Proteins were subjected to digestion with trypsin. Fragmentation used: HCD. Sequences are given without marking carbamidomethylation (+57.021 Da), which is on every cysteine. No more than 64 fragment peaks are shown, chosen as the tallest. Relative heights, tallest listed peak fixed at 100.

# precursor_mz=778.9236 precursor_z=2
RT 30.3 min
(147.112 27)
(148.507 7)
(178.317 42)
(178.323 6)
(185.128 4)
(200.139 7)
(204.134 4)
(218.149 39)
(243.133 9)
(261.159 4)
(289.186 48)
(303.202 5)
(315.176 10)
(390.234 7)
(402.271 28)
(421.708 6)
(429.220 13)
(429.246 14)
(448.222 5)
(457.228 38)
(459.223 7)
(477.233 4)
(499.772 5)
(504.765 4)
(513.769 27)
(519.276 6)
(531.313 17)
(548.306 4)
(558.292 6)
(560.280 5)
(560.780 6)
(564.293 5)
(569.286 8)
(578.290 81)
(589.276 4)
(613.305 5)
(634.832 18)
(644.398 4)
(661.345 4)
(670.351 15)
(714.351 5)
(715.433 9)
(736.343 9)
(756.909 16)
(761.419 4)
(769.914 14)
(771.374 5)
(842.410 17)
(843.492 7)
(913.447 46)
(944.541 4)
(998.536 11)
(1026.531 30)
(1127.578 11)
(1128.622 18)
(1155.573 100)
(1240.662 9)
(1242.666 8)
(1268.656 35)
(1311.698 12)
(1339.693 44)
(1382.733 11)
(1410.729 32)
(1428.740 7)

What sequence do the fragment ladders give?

The precursor ion (m/z 778.9236, charge 2+) has a neutral mass of 1555.833 Da.

For the y series, read from the C-terminus and start from water plus a proton (19.018):
y1 147.112: +128.094 = K
y2 218.149: +71.037 = A
y3 289.186: +71.037 = A
y4 402.271: +113.085 = L/I
y5 531.313: +129.042 = E
y6 644.398: +113.085 = L/I
y7 715.433: +71.035 = A
y ion 843.492: +128.059 = a gap that fits Q, or A + G (order open)
y ion 944.541: +101.049 = T
y ion 1128.622: +184.081 = a gap that fits P + S (order open)
y ion 1242.666: +114.044 = N
The last y ion falls 314.17 short of MH+, which corresponds to a gap that fits K + W (order open)

Starting from a proton (1.007), the b series reads from the N-terminus:
b ion 315.176: +314.169 = a gap that fits K + W (order open)
b ion 429.220: +114.044 = N
b ion 613.305: +184.085 = a gap that fits P + S (order open)
b ion 714.351: +101.046 = T
b ion 771.374: +57.023 = G
b ion 842.410: +71.036 = A
b ion 913.447: +71.037 = A
b ion 1026.531: +113.084 = L/I
b ion 1155.573: +129.042 = E
b ion 1268.656: +113.083 = L/I
b ion 1339.693: +71.037 = A
b ion 1410.729: +71.036 = A
From the final b ion to the whole peptide (MH+ minus water): 128.10 = K

What the steps support is [314.169]N[184.085]TGAALELAAK; they leave the rest open. Leu and Ile weigh the same, so both are written L.

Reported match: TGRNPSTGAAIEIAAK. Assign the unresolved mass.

- TGR: calculated 314.170, observed 314.169
- PS: calculated 184.085, observed 184.085
Peptide mass: 1555.832 Da (calculated).

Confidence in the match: secure
Marked peaks: 147.112 -> y1; 185.128 -> int AI; 200.139 -> y2-H2O; 218.149 -> y2; 243.133 -> int IE; 289.186 -> y3; 315.176 -> b3; 402.271 -> y4; 421.708 -> b9 2+; 429.220 -> b4; 448.222 -> b10-H2O 2+; 457.228 -> b10 2+; 504.765 -> b11-H2O 2+; 513.769 -> b11 2+; 531.313 -> y5; 569.286 -> b12-H2O 2+; 578.290 -> b12 2+; 613.305 -> b6; 634.832 -> b13 2+; 644.398 -> y6; 661.345 -> b14-H2O 2+; 670.351 -> b14 2+; 714.351 -> b7; 715.433 -> y7; 769.914 -> parent-H2O 2+; 771.374 -> b8; 842.410 -> b9; 843.492 -> y9; 913.447 -> b10; 944.541 -> y10; 998.536 -> a11; 1026.531 -> b11; 1127.578 -> a12; 1128.622 -> y12; 1155.573 -> b12; 1240.662 -> a13; 1242.666 -> y13; 1268.656 -> b13; 1311.698 -> a14; 1339.693 -> b14; 1382.733 -> a15; 1410.729 -> b15